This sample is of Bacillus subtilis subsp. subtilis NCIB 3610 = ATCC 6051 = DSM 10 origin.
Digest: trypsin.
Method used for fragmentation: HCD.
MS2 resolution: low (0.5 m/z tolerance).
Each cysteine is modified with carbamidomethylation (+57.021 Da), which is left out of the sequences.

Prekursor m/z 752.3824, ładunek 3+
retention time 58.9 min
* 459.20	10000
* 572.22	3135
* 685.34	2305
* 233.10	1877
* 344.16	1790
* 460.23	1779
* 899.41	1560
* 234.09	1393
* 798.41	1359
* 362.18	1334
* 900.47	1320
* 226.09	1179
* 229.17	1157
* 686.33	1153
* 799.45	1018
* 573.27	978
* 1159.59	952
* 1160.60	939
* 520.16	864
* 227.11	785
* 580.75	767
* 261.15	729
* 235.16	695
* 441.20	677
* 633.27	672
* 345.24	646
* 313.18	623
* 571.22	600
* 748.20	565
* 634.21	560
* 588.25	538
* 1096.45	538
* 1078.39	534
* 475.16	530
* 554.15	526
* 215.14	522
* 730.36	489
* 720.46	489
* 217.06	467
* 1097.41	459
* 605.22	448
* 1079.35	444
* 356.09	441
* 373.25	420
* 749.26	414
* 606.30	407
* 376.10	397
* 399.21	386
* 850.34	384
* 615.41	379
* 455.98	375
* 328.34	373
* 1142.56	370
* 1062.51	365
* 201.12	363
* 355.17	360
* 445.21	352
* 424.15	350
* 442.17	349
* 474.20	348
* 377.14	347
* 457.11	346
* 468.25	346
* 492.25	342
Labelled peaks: 234.09 y2 +SK; 362.18 y3 +Q; 459.20 y4 +P; 572.22 y5 +L; 685.34 y6 +L; 798.41 y7 +L; 899.41 y8 +T; 1062.51 y9 +Y; 1159.59 y10 +P; 229.17 b2 +LD; 376.10 b3 +F; 520.16 b5 +SG; 633.27 b6 +L; 748.20 b7 +D; 1096.45 b10 +TSC; 217.06 y2-NH3; 344.16 y3-H2O; 441.20 y4-H2O; 1142.56 y10-NH3; 445.21 b4-H2O; 730.36 b7-H2O; 1078.39 b10-H2O; 201.12 a2; 605.22 a6; 460.23 y4 13C; 573.27 y5 13C; 686.33 y6 13C; 1079.35 b10-H2O 13C; 1097.41 b10 13C
Proposed peptides: {"LDFSGLDTSCPYTLLLPQSK": "99%"}
Mods: only the fixed ones
Cleavages seen: 14 of 19
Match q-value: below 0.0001
Source protein: Uncharacterized aromatic compound monooxygenase YhjG (yhjG, O07561)
Residues: 84-103